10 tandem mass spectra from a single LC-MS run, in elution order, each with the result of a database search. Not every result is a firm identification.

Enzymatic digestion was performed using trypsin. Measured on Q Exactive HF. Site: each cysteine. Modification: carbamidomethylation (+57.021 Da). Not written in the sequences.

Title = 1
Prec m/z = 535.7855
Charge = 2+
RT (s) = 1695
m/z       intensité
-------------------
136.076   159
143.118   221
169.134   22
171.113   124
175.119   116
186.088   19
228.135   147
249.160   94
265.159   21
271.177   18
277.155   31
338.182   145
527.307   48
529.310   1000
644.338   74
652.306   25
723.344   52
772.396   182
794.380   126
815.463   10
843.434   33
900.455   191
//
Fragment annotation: {"a2": 143.118, "b2": 171.113, "y1": 175.119, "internal GAG": 186.088, "b3": 228.135, "b5-H2O": 338.182, "y5": 529.310, "y6": 644.338, "y8": 772.396, "y9": 843.434, "y10": 900.455}
Ranked matches:
#1 GLGAGADP(ox)AIGR | 70%

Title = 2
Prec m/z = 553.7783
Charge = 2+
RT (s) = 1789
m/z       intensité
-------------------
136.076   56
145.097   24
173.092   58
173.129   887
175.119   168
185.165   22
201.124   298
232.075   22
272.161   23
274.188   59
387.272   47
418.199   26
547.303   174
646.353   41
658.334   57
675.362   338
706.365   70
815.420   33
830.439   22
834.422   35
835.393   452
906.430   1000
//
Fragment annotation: {"a2": 173.129, "y1": 175.119, "b2": 201.124, "internal AC": 232.075, "b3": 272.161, "y2": 274.188, "y3": 387.272, "y6²⁺": 418.199, "y4": 547.303, "y5-NH3": 658.334, "y5": 675.362, "y6": 835.393, "y7": 906.430}
Ranked matches:
#1 SLACQCLVR | 99%

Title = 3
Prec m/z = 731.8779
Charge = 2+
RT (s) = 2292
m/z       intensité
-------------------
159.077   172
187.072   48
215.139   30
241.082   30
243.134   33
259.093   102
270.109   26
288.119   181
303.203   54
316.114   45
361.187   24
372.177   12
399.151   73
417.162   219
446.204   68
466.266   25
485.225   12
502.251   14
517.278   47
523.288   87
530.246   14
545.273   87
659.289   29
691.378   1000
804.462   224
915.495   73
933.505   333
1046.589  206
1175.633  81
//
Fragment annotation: {"b2": 159.077, "internal GE": 187.072, "internal EI-CO": 215.139, "internal EE-H2O": 241.082, "internal EI": 243.134, "internal EE": 259.093, "b3-H2O": 270.109, "b3": 288.119, "y3": 303.203, "internal GEE": 316.114, "internal EEI": 372.177, "b4-H2O": 399.151, "b4": 417.162, "internal PAGYG": 446.204, "y4": 466.266, "a5": 502.251, "y5": 523.288, "b5": 530.246, "internal PAGYGV": 545.273, "b6": 659.289, "y7": 691.378, "y8": 804.462, "y9": 933.505, "y10": 1046.589, "y11": 1175.633}
Ranked matches:
#1 TGEEIQ(deam)IPAGYGVK | 99%

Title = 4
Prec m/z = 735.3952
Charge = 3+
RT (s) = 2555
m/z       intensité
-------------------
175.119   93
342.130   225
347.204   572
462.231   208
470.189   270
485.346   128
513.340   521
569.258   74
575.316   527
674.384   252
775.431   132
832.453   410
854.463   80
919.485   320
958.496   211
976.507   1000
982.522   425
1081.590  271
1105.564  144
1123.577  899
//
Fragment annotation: {"y1": 175.119, "internal PEN(deam)": 342.130, "y3": 347.204, "y4": 462.231, "internal PEN(deam)Q": 470.189, "a5": 485.346, "b5": 513.340, "internal PEN(deam)QV": 569.258, "y5": 575.316, "y6": 674.384, "y7": 775.431, "y8": 832.453, "b8": 854.463, "y9": 919.485, "y10-H2O": 958.496, "y10": 976.507, "b9": 982.522, "b10": 1081.590, "y11-H2O": 1105.564, "y11": 1123.577}
Ranked matches:
#1 KITGLPEN(deam)QVFGSGTVLDTAR | 90%

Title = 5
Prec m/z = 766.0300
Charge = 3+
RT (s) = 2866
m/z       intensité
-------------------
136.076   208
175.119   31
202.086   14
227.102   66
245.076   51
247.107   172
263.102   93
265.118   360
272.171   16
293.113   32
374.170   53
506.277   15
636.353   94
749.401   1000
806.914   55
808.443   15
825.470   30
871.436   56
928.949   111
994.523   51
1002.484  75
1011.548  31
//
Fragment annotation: {"imm Y": 136.076, "y1": 175.119, "internal PE": 227.102, "internal DE": 245.076, "internal FD": 263.102, "a2": 265.118, "y2": 272.171, "b2": 293.113, "internal PEF": 374.170, "y8²⁺": 506.277, "y10²⁺": 636.353, "y12²⁺": 749.401, "y13²⁺": 806.914, "y7-NH3": 808.443, "y7": 825.470, "y14²⁺": 871.436, "y15²⁺": 928.949, "y8-NH3": 994.523, "y16²⁺": 1002.484, "y8": 1011.548}
Ranked matches:
#1 Q(deam)YFDEDPEFLWTQAPRPR | 85%

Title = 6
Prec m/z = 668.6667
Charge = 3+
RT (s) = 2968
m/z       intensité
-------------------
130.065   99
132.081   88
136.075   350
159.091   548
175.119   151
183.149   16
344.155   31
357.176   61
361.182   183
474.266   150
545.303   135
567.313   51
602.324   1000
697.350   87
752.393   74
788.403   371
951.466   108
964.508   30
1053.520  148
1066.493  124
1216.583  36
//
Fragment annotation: {"imm Y": 136.075, "imm W": 159.091, "y1": 175.119, "y3-NH3": 344.155, "b4": 357.176, "y3": 361.182, "y4": 474.266, "y5": 545.303, "y6": 602.324, "b8": 697.350, "y7": 788.403, "y8": 951.466, "b12": 1053.520, "y9": 1066.493, "b13": 1216.583}
Ranked matches:
#1 IGADP(ox)LGGAAVDYWGAIGER | 50%

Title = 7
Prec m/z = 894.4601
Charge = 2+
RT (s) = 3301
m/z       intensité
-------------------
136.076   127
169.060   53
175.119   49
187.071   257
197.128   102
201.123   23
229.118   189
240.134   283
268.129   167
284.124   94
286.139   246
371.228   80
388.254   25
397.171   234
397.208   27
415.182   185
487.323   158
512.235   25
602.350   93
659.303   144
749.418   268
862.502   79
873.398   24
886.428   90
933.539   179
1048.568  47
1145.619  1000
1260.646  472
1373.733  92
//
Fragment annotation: {"b2-H2O": 169.060, "b2": 187.071, "internal VE-CO": 201.123, "internal VE": 229.118, "b3-H2O": 268.129, "internal PDA": 284.124, "b3": 286.139, "y3-NH3": 371.228, "y3": 388.254, "b4-H2O": 397.171, "internal PDAI": 397.208, "b4": 415.182, "y4": 487.323, "y5": 602.350, "internal PDAIFD": 659.303, "y6": 749.418, "y7": 862.502, "y8": 933.539, "y9": 1048.568, "y10": 1145.619, "y11": 1260.646, "y12": 1373.733}
Ranked matches:
#1 EGVEIN(deam)PDAIFDVQIK | 90%

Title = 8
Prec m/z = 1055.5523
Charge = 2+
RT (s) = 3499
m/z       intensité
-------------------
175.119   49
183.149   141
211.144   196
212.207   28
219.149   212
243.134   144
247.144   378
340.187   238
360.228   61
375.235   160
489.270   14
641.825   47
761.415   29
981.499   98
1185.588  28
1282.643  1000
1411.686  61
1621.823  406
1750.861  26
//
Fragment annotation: {"y1": 175.119, "internal PL-CO": 183.149, "internal PL": 211.144, "a2": 219.149, "internal LE": 243.134, "b2": 247.144, "internal LEP": 340.187, "b3": 360.228, "y3": 375.235, "b4": 489.270, "y12²⁺": 641.825, "y7": 761.415, "y9": 981.499, "y11": 1185.588, "y12": 1282.643, "y13": 1411.686, "y15": 1621.823, "y16": 1750.861}
Ranked matches:
#1 FVLEPLEPGFGYTLGN(deam)SLR | 99%

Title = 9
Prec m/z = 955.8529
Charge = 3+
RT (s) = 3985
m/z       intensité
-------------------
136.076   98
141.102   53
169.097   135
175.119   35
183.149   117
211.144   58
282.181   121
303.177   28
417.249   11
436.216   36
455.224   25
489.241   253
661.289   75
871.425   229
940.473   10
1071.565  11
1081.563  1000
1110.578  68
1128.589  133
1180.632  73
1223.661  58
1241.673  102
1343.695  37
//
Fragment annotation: {"imm Y": 136.076, "internal PA-CO": 141.102, "internal PA": 169.097, "y1": 175.119, "internal LP-CO": 183.149, "internal LP": 211.144, "internal LPA": 282.181, "y2": 303.177, "y8²⁺": 436.216, "b6-H2O": 455.224, "y4": 489.241, "y6": 661.289, "y8": 871.425, "b11-H2O": 940.473, "b12": 1071.565, "y10": 1081.563, "b13-H2O": 1110.578, "b13": 1128.589, "y11": 1180.632, "b14-H2O": 1223.661, "b14": 1241.673, "y12": 1343.695}
Ranked matches:
#1 SGAGTVAELTALGLPALYVPLPIGN(deam)GEQR | 90%

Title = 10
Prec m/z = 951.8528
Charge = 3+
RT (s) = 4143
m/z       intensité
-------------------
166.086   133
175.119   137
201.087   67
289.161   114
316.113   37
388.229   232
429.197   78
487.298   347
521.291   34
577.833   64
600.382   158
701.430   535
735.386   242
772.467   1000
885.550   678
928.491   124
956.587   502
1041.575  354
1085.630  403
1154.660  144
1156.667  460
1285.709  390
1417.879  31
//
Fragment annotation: {"y1": 175.119, "internal AE": 201.087, "y2": 289.161, "internal AED": 316.113, "y3": 388.229, "internal IAED": 429.197, "y4": 487.298, "b10²⁺": 521.291, "b11²⁺": 577.833, "y5": 600.382, "y6": 701.430, "b14²⁺": 735.386, "y7": 772.467, "y8": 885.550, "b9": 928.491, "y9": 956.587, "b10": 1041.575, "y10": 1085.630, "b11": 1154.660, "y11": 1156.667, "y12": 1285.709}
Ranked matches:
#1 VM(diox)QAGKPLAIIAEDVEAEALATLVVNR | 75%